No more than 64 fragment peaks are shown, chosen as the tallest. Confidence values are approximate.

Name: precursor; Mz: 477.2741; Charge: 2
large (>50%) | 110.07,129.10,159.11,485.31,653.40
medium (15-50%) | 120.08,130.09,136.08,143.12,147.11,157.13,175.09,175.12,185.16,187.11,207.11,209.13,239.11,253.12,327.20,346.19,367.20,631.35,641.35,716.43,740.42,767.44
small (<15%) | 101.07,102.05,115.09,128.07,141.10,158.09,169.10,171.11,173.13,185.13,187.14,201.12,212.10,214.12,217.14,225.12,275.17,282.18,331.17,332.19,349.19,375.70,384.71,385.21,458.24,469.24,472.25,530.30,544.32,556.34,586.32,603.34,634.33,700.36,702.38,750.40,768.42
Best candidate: SVNPAPLAGK
Posterior probability: 0.99
Could also be: n/a
Mods: none | Precursor mass error: -0.6 ppm | Bond coverage: 6 of 9 | Protein's organism: Vibrio cholerae | Measured neutral mass: 952.534 Da
Peak annotations:
y1-H2O	129.10
y1-NH3	130.09
y1	147.11
a2	159.11
b2-H2O	169.10
b2	187.11
y3	275.17
internal APL	282.18
y7 2+	327.20
b5	469.24
y5	485.31
y6	556.34
y7	653.40
y8	767.44

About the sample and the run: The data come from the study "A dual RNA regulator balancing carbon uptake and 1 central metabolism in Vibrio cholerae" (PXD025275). The sample derives from Vibrio cholerae O1 biovar El Tor str. N16961. Sample details: material: cell lysate immunoprecipitate; genotype: wild type with SPA-tagged vcdP over-expression plasmid; treatment: anti-FLAG pull-down; medium: LB; time: mid-log phase. Peptides were produced with trypsin as the protease. Peptides were fragmented with HCD and the spectra were recorded on Q Exactive Plus.